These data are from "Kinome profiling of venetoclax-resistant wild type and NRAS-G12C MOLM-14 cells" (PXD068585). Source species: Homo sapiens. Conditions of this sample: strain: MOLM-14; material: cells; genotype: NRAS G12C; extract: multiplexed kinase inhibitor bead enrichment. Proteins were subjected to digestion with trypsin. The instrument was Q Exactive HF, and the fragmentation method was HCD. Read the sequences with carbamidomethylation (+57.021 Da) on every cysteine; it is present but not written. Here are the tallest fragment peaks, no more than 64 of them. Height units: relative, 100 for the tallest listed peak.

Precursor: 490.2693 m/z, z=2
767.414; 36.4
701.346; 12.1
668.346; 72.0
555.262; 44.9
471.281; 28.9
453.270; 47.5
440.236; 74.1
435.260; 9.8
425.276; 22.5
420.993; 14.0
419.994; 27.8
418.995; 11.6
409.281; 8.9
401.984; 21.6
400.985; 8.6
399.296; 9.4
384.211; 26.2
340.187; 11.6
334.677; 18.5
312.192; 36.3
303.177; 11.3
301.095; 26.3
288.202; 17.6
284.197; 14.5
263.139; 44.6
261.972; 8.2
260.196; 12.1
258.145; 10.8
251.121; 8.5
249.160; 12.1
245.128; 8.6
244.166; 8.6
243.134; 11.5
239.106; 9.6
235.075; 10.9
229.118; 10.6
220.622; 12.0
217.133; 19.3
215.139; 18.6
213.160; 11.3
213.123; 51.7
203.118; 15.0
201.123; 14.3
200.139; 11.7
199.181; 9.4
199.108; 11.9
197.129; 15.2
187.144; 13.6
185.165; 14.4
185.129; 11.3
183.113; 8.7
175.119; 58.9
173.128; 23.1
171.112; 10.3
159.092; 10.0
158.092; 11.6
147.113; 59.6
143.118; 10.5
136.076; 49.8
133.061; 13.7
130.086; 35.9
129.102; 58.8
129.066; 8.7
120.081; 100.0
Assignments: y1 +R 175.119, y3 +GA 303.177, y4 +H 440.236, y4^2+ 220.622, y5 +D 555.262, y6 +L 668.346, y6^2+ 334.677, y7 +V 767.414, y7^2+ 384.211, b2 +(ac)-GL 213.123, b3 +V 312.192, b4 +L 425.276, y1-NH3 158.092, a2 185.129, a3 284.197
Possible sequences:
  (ac)-GLVLDHGAR 85%
Formula: C42H70N14O13 | Error: -0.6 ppm | Matched intensity: 34% | Cleavages seen: 6 of 8 | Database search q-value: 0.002 | Residues whose order the peaks leave open: G1-L2, G7-A8